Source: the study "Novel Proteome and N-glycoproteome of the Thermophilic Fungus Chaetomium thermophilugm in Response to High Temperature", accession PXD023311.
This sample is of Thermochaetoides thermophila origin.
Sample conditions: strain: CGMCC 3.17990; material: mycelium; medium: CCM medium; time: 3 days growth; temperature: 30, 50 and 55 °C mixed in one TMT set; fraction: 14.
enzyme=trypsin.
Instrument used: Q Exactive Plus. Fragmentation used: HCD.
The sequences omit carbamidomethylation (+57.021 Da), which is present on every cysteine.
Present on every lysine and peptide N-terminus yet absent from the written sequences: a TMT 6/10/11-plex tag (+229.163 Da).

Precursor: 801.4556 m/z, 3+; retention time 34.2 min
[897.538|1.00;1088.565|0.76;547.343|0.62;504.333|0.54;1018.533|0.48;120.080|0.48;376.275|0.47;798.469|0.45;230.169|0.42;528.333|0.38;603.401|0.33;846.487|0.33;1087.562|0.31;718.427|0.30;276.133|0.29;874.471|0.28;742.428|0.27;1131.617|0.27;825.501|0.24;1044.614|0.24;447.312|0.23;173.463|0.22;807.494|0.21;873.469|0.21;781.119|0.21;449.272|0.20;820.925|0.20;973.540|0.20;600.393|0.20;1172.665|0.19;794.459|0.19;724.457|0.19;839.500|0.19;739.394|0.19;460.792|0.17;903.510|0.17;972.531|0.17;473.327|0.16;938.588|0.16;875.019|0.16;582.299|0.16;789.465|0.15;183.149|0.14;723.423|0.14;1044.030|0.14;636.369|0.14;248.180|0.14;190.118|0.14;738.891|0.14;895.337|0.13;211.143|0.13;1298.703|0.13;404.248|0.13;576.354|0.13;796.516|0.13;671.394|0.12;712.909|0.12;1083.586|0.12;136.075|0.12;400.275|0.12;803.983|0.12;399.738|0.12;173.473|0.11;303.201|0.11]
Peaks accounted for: y1 (376.275), y2 (447.312), y3 (504.333), y4 (603.401), y5 (718.427), y6 (789.465), y7 (846.487), y8 (903.510), y9 (1018.533), y10 (1131.617), b2 (400.275), b3 (547.343), b6 (798.469), b7 (897.538), b8 (1044.614), b9 (1172.665), int. FQ (276.133), imm. F (120.080), whole tag (230.169)
Best hit: GIFPPGVFQVLN(deam)GGADVGAK (prob. 99%)
Modified residues: deamidation on N12
Elemental formula: C106[13C]8H178N24[15N]2O30
Calculated monoisotopic mass: 2401.3411 Da
Error: +1.6 ppm
Explained intensity: 46%
Cleavages seen: 16 of 19
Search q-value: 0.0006
Protein match: aldehyde dehydrogenase (NAD(+)) (CTHT_0001500, G0RZ29)
Position in protein: 187-206
Precursor neutral mass: 2401.345 Da
Order taken from the database: G1-I2, P4-G6